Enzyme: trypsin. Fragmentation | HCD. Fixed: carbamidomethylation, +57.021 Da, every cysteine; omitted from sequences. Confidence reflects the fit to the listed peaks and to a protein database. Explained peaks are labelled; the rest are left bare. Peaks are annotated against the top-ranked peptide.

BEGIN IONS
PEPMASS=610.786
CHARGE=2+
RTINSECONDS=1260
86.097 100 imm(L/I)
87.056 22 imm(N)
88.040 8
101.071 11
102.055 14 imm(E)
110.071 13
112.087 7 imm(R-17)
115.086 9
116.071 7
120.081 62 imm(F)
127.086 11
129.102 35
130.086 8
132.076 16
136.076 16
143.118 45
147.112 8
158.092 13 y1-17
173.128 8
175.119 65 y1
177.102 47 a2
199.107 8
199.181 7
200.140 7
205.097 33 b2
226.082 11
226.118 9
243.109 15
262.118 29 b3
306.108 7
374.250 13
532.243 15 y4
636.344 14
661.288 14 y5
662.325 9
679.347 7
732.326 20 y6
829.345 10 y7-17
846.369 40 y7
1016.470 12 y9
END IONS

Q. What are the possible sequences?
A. GFGINAENNER
Confidence: secure

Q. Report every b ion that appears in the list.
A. b2 and b3.